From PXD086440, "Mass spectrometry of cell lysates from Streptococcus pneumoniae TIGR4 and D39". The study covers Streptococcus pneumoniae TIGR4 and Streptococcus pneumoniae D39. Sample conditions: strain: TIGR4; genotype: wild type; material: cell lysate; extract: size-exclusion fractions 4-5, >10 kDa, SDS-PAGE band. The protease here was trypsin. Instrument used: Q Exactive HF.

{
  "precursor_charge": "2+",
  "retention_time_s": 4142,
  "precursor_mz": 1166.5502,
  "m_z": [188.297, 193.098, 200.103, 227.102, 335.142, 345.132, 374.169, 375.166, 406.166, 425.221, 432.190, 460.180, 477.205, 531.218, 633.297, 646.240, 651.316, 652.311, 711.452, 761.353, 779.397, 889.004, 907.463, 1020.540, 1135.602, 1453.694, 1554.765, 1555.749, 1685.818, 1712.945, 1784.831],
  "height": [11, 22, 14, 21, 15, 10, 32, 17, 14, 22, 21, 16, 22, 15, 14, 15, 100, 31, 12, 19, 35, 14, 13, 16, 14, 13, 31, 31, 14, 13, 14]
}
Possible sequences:
* AAGYNATETGFNDLQKPEFMK (almost certain)
PTMs: none; Molecular formula: C103H154N26O34S; Monoisotopic mass: 2331.0841 Da; Precursor mass error: +0.7 ppm; Share of listed intensity explained: 62%; Cleavages seen: 11 of 20; Organism: Streptococcus pneumoniae; Observed mass: 2331.086 Da; Order not fixed by the main ion series: A1-G3, Y4-N5, T7-E8, G10-N12, P17-E18, F19-K21
Ions assigned:
b3+	200.103
int(PE)	227.102
int(PEF)	374.169
int(AGYN)	406.166
y3+	425.221
b5-NH3+	460.180
b5+	477.205
b6-NH3+	531.218
y5-H2O+	633.297
y5+	651.316
y6+	779.397
y7+	907.463
y8+	1020.540
y9+	1135.602
y12+	1453.694
y13+	1554.765
y15+	1784.831